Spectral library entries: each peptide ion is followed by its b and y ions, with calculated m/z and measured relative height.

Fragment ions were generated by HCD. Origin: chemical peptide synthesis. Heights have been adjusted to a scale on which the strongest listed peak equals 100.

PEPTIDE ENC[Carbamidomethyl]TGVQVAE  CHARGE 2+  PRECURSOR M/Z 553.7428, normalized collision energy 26
148.060 75 y1
219.098 100 y2
318.166 12 y3
446.225 22 y4
505.171 6 b4
562.193 7 b5
661.261 24 b6
789.320 67 b7
888.388 31 b8
959.425 10 b9

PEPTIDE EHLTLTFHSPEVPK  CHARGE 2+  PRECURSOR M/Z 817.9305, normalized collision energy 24
147.113 3 y1
244.166 100 y2
267.109 39 b2
343.234 10 y3
380.193 37 b3
472.277 1 y4
481.241 11 b4
569.329 20 y5
594.325 13 b5
628.338 2 y11(2+)
646.817 9 b11(2+)
656.361 17 y6
684.880 17 y12(2+)
695.372 9 b6
696.351 21 b12(2+)
744.878 6 b13(2+)
753.409 17 y13(2+)
793.420 17 y7
842.441 5 b7
940.489 22 y8
979.500 11 b8
1041.536 38 y9
1066.532 17 b9
1154.620 22 y10
1255.668 44 y11
1292.627 13 b11
1368.752 30 y12
1391.695 66 b12

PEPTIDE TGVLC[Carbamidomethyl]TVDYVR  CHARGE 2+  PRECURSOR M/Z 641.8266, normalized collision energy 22
159.076 10 b2
175.119 11 y1
258.145 84 b3
274.187 4 y2
371.229 28 b4
437.251 12 y3
456.716 6 y7(2+)
513.258 45 y8(2+)
531.260 14 b5
552.278 22 y4
562.792 13 y9(2+)
591.303 4 y10(2+)
632.307 6 b6
651.346 21 y5
731.376 3 b7
752.394 58 y6
846.403 4 b8
912.424 100 y7
1009.466 2 b9
1025.508 72 y8
1108.534 3 b10
1124.577 3 y9
1181.598 1 y10

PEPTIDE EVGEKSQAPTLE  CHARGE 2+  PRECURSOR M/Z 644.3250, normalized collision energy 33
148.060 60 y1
229.118 28 b2
261.145 100 y2
286.140 4 b3
362.192 11 y3
415.182 4 b4
459.245 93 y4
463.733 6 b9(2+)
514.256 4 b10(2+)
530.269 20 y10(2+)
530.282 20 y5
543.277 6 b5
630.309 7 b6
758.368 13 b7
829.405 62 b8
873.468 12 y8
926.458 2 b9
1002.510 2 y9
1027.505 30 b10
1059.532 30 y10
1140.589 3 b11

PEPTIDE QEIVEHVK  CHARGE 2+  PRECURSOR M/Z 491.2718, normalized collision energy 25
147.113 30 y1
246.181 22 y2
258.108 44 b2
306.179 8 y5(2+)
362.721 33 y6(2+)
368.685 3 b6(2+)
371.193 14 b3
383.240 31 y3
418.219 7 b7(2+)
427.243 5 y7(2+)
470.261 2 b4
512.283 82 y4
599.304 3 b5
611.351 100 y5
724.435 94 y6
736.362 5 b6
835.431 7 b7
853.478 12 y7

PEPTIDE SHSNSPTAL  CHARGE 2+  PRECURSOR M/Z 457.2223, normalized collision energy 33
132.102 87 y1
203.139 50 y2
225.098 37 b2
312.130 9 b3
401.239 100 y4
426.173 14 b4
513.205 73 b5
711.306 23 b7
782.343 13 b8

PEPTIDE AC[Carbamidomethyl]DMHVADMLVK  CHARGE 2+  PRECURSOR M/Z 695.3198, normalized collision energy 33
147.113 100 y1
232.075 11 b2
246.181 34 y2
347.102 40 b3
456.752 13 y8(2+)
490.306 25 y4
579.786 12 y10(2+)
605.333 11 y5
615.201 34 b5
676.370 33 y6
714.270 44 b6
775.438 42 y7
900.334 63 b8
912.497 28 y8
1031.374 67 b9
1144.458 52 b10

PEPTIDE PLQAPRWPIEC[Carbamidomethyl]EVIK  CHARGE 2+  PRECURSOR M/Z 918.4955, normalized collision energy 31
147.113 62 y1
211.144 29 b2
260.197 55 y2
339.203 49 b3
410.240 38 b4
594.830 27 b10(2+)
648.339 20 y5
663.394 17 b6
674.845 25 b11(2+)
739.366 100 b12(2+)
788.901 30 b13(2+)
813.427 16 y13(2+)
845.443 19 b14(2+)
849.473 13 b7
987.518 11 y8
1059.610 26 b9
1426.751 16 y11
1477.726 77 b12
1497.788 14 y12
1576.794 34 b13